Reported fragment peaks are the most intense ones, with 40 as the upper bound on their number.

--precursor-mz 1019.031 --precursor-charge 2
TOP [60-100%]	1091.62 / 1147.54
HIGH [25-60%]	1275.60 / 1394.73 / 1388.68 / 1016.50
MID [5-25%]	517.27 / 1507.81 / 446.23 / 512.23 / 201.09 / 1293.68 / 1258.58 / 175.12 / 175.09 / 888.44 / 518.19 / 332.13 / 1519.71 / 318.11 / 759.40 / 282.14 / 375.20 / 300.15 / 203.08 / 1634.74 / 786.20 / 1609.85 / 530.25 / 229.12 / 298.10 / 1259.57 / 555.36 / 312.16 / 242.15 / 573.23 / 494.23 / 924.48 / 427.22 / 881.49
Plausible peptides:
  EAVETITSDPLYYRPVAI, probability 90%
Modified residues: none; Elemental formula: C93H145N21O30; Calculated monoisotopic mass: 2036.0466 Da; Backbone bonds with an ion: 8 of 17; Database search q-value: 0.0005; Taxon: Sparus aurata; Precursor neutral mass: 2036.047 Da; Termini: one end was not made by the enzyme; Stretches of unproven order: E1-A2, E4-T5, S8-D9, P10-L11, R14-I18
Ion assignments: {"201.09": "b2", "282.14": "b3-H2O", "300.15": "b3", "512.23": "b5-H2O", "530.25": "b5", "555.36": "y5", "881.49": "y7", "1091.62": "y9", "1293.68": "y11", "1394.73": "y12", "1507.81": "y13"}

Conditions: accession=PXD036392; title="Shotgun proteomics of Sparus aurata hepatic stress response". The origin of the sample is Sparus aurata. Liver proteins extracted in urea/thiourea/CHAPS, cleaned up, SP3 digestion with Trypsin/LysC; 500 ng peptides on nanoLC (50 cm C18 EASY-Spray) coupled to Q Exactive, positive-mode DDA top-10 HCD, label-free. Proteins were digested with trypsin. MS instrument: Q Exactive.